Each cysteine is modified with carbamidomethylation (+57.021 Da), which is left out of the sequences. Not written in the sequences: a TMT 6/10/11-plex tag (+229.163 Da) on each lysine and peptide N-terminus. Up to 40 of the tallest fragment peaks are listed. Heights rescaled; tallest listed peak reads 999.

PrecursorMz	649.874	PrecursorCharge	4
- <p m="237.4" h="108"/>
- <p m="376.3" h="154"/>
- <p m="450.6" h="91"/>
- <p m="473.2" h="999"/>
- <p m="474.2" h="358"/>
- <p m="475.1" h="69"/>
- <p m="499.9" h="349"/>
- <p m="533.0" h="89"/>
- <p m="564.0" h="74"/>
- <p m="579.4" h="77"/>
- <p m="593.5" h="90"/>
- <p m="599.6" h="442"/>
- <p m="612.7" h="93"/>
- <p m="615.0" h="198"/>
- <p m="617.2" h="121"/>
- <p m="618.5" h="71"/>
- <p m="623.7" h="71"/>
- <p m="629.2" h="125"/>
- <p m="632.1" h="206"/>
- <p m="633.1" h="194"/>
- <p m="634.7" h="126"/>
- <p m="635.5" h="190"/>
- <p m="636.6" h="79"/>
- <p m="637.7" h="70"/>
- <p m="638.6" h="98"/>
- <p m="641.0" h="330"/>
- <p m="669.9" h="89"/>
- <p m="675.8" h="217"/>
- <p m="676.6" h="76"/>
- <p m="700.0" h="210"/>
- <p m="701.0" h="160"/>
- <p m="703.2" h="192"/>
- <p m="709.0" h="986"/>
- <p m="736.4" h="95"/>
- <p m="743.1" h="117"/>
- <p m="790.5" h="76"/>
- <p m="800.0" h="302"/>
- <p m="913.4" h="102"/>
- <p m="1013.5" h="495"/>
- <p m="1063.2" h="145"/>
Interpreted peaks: y1 +K 376.3 | y2 +P 473.2 | y2²⁺ 237.4 | y12²⁺ 736.4 | y13²⁺ +Q 800.0 | b10²⁺ 634.7 | b12²⁺ +DT 743.1 | b15²⁺ +LNL 913.4 | b17²⁺ +AE 1013.5 | b13-H2O²⁺ 790.5 | b7²⁺ or y7²⁺ 499.9 | y2 isotope 474.2
Assignment: VEWAALVQAADTLNLAEVPK - 90%
Explained intensity: 40%
Backbone bonds with an ion: 8 of 19
Protein: Multifunctional methyltransferase subunit TRM112-like protein (Trmt112, Q9DCG9)
Protein positions: 49-68
Species: Mus musculus
Measured neutral mass: 2595.467 Da

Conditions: Source species: Mus musculus. Digestion of the proteins employed trypsin. Fragmentation mode: CID. Expect fragment mass errors of up to 0.5 m/z.